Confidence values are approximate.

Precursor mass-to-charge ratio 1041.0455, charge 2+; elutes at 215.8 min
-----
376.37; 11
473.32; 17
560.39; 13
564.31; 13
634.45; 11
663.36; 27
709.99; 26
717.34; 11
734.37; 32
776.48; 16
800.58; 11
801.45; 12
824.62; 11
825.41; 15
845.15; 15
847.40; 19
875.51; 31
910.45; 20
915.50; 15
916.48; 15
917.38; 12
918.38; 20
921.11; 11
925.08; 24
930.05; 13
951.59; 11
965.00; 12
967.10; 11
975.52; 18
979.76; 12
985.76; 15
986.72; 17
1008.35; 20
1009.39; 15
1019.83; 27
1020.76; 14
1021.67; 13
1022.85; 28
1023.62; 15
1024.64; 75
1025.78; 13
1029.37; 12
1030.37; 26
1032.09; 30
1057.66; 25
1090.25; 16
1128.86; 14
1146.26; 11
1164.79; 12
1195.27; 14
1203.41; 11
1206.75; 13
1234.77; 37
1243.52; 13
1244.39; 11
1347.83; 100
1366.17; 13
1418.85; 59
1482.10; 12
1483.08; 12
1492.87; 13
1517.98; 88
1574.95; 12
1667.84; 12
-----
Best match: [TMT6plex]-HLDSDLNPLLAVGNC[Carbamidomethyl]TL (prob. 99%)
Modified residues: a TMT 6/10/11-plex tag on the N-terminus and carbamidomethylation on C15
Molecular formula: C87[13C]4H150N23[15N]O29S
Monoisotopic mass: 2080.0826 Da
Matched intensity: 48%
Cleavages seen: 9 of 16
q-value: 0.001
Protein match: Aldehyde oxidase 1 (Aox1, Q9Z0U5)
Location: 362-378
Precursor neutral mass: 2080.076 Da
Cleavage: one end was not made by the enzyme
Order not fixed by the main ion series: H1-L6, P8-L9, T16-L17
Peak identities:
  564.31 y5
  663.36 y6
  709.99 b11^2
  734.37 y7
  845.15 b14^2
  847.40 y8
  910.45 b6
  925.08 b15^2
  1024.64 b7
  1025.78 b7 iso1
  1032.09 prec-H2O^2
  1057.66 y10
  1206.75 a9
  1234.77 b9
  1347.83 b10
  1418.85 b11
  1517.98 b12
  1574.95 b13

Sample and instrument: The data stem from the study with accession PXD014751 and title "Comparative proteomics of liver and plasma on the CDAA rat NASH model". Sample origin: Rattus norvegicus. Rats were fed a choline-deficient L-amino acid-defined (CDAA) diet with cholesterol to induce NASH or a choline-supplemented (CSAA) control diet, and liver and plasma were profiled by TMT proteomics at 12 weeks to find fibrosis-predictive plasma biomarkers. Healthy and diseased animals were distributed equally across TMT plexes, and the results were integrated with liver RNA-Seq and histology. Experimental condition: strain: Han Wistar (RjHan:WI); time: 12 weeks on diet; diet: CDAA and CSAA animals mixed in one TMT plex. Proteins were proteolysed with trypsin. Instrument and fragmentation method: Orbitrap Fusion Lumos, CID. Expect fragment mass errors of up to 0.5 m/z.